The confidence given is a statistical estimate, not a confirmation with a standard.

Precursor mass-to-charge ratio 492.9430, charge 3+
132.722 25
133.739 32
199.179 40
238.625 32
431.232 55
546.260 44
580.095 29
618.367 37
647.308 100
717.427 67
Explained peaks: 431.232 y_4 | 546.260 y_5 | 647.308 y_6 | 618.367 b_5 | 717.427 b_6
First choice: KTQLFVITDNAAR
Probability: 0.90
Mods: none; Molecular formula: C65H109N19O20; Precursor mass error: -1.7 ppm; Backbone bonds with an ion: 5 of 12; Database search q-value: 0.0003; Protein match: Valine--tRNA ligase (valS, A0A4P9C404); Location: 753-765

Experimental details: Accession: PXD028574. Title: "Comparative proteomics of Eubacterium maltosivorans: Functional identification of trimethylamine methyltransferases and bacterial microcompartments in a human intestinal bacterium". The sample under study is from Eubacterium maltosivorans. Experimental condition: material: cells; medium: basal medium with 2.5 g/L peptone and 2.5 g/L yeast extract; treatment: carnitine; dose: 20 mM; time: late exponential phase. Peptides were generated by digestion with trypsin. MS/MS on Orbitrap Exploris 480, fragmentation by HCD.